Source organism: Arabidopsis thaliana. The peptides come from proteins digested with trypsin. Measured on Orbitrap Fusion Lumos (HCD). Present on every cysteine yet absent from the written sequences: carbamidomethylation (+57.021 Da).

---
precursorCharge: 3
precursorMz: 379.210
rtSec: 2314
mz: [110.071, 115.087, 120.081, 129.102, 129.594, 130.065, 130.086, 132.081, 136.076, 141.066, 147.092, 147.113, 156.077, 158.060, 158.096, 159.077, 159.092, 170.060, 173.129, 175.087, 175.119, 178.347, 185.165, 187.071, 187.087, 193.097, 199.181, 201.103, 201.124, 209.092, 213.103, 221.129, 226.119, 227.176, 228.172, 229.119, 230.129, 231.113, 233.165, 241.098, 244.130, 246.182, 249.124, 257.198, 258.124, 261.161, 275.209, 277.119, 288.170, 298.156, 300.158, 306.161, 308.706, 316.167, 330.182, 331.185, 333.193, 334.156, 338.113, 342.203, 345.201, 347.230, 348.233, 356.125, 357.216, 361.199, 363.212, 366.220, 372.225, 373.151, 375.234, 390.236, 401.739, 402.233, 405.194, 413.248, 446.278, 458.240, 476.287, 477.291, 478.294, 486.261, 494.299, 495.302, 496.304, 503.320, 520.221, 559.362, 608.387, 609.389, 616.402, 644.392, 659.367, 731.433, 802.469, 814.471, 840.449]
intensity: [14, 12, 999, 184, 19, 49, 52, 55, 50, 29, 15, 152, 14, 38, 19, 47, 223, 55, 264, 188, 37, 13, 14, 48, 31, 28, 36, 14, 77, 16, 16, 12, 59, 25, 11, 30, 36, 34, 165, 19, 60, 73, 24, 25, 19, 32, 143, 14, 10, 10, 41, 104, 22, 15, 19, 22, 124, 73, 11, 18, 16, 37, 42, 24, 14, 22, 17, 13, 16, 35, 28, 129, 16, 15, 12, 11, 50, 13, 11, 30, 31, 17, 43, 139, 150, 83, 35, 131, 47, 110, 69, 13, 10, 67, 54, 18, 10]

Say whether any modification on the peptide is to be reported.
No.

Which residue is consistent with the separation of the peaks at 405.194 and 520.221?
The observed gap, 115.027, agrees with the residue mass of aspartate (D), 115.027.

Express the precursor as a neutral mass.
1134.608 Da [(m/z − 1.00728) × 3].

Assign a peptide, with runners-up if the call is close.
FWADLIDKK
Est. probability: 0.99
Lower-ranked matches: none close

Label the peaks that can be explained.
ion	m/z
immonium F	120.081
y1-H2O	129.102
y2-NH3++	129.594
y1-NH3	130.086
y1	147.113
int. AD-CO	159.077
immonium W	159.092
int. AD	187.071
int. LI-CO	199.181
int. DL-CO	201.124
int. LI	227.176
int. DL	229.119
int. WA-CO	230.129
int. DK	244.130
y2-H2O	257.198
int. WA	258.124
y2	275.209
int. ADL	300.158
a2	306.161
y5++	308.706
b2	334.156
int. DLI	342.203
y6-H2O++	357.216
y6++	366.220
y3-H2O	372.225
int. WAD	373.151
y3	390.236
y7++	401.739
b3	405.194
y4	503.320
b4	520.221
y5	616.402
y6	731.433
y7	802.469